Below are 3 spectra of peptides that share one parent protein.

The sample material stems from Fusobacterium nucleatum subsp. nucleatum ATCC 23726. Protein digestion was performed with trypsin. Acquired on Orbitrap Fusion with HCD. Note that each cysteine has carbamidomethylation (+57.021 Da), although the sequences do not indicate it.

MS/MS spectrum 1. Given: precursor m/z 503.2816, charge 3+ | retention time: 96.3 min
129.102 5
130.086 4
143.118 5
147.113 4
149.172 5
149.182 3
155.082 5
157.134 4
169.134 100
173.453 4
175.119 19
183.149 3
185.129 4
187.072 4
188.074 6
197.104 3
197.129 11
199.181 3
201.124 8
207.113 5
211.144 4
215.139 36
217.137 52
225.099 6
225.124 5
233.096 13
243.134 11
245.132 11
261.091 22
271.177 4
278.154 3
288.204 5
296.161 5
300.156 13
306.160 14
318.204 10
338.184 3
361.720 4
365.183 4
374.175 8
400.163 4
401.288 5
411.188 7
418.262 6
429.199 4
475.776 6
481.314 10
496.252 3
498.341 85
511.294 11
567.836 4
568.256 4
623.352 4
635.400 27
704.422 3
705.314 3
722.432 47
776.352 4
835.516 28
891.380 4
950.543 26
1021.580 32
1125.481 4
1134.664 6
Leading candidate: LMELADLSHPLLR
Estimated confidence: almost certain
Marked peaks:
* 157.134 = int(LA-CO)
* 175.119 = y1
* 183.149 = int(PL-CO)
* 185.129 = int(LA)
* 187.072 = int(AD)
* 197.104 = int(SH-CO)
* 201.124 = int(LS)
* 211.144 = int(PL)
* 215.139 = int(EL-CO)
* 217.137 = a2
* 225.099 = int(SH)
* 225.124 = int(EL-H2O)
* 233.096 = int(ME-CO)
* 243.134 = int(EL)
* 245.132 = b2
* 261.091 = int(ME)
* 271.177 = y2-NH3
* 288.204 = y2
* 300.156 = int(LAD)
* 318.204 = y5++
* 338.184 = int(LSH)
* 361.720 = y6++
* 374.175 = b3
* 401.288 = y3
* 418.262 = y7++
* 429.199 = int(ELAD)
* 475.776 = y8++
* 481.314 = y4-NH3
* 498.341 = y4
* 511.294 = y9++
* 567.836 = y10++
* 623.352 = y11-H2O++
* 635.400 = y5
* 704.422 = y6-H2O
* 722.432 = y6
* 835.516 = y7
* 950.543 = y8
* 1021.580 = y9
* 1134.664 = y10

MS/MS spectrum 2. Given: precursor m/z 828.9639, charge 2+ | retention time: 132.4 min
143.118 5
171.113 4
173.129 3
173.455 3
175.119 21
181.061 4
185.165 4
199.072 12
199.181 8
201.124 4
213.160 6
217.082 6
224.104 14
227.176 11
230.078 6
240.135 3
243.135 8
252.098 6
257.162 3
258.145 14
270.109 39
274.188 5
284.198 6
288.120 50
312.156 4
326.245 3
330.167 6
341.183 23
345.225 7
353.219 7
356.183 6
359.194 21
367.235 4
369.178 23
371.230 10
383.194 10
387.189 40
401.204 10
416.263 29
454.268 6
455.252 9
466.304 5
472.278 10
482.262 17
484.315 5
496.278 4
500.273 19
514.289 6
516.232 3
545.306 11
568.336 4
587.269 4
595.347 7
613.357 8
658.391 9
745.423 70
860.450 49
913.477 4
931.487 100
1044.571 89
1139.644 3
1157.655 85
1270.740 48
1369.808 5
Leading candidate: ESAVILLADSIEAAVR
Estimated confidence: almost certain
Marked peaks:
* 143.118 = int(AV-CO)
* 171.113 = int(AV)
* 173.129 = int(SI-CO)
* 175.119 = y1
* 185.165 = int(VI-CO)
* 199.072 = b2-H2O
* 199.181 = int(IL-CO)
* 201.124 = int(SI)
* 213.160 = int(VI)
* 217.082 = b2
* 227.176 = int(IL)
* 240.135 = int(SAV-H2O)
* 243.135 = int(IE)
* 257.162 = y2-NH3
* 258.145 = int(SAV)
* 270.109 = b3-H2O
* 274.188 = y2
* 284.198 = int(AVI)
* 288.120 = b3
* 312.156 = int(SIE-H2O)
* 326.245 = int(VIL)
* 330.167 = int(SIE)
* 345.225 = y3
* 359.194 = a4
* 369.178 = b4-H2O
* 371.230 = int(SAVI)
* 387.189 = b4
* 401.204 = int(SIEA)
* 416.263 = y4
* 472.278 = a5
* 482.262 = b5-H2O
* 500.273 = b5
* 545.306 = y5
* 595.347 = b6-H2O
* 613.357 = b6
* 658.391 = y6
* 745.423 = y7
* 860.450 = y8
* 913.477 = y9-H2O
* 931.487 = y9
* 1044.571 = y10
* 1139.644 = y11-H2O
* 1157.655 = y11
* 1270.740 = y12
* 1369.808 = y13

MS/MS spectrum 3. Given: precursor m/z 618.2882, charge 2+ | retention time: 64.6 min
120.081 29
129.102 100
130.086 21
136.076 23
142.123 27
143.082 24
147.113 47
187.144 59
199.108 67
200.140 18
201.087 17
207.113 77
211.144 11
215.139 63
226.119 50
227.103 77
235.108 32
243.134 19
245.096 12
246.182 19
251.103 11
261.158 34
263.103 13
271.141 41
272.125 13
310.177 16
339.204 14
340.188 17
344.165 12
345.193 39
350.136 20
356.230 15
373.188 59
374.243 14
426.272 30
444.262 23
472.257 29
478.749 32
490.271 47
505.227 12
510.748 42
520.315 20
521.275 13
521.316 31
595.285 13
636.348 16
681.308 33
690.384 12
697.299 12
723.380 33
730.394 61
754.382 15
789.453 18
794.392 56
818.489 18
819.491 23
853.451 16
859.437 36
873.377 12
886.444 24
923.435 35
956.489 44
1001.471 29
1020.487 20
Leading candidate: SFDYSGFERK
Estimated confidence: almost certain
Marked peaks:
* 120.081 = F immonium
* 129.102 = y1-H2O
* 130.086 = y1-NH3
* 136.076 = Y immonium
* 147.113 = y1
* 207.113 = a2
* 235.108 = b2
* 350.136 = b3
* 636.348 = y5
* 723.380 = y6
* 886.444 = y7
* 1001.471 = y8

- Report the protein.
  7TM-HD extracellular (HMPREF0397_0582, D5RBJ7).

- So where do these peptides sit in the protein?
  SFDYSGFERK (138-147), LMELADLSHPLLR (470-482), ESAVILLADSIEAAVR (620-635).

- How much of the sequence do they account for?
  Sequence coverage is 6% (39 of 697 residues).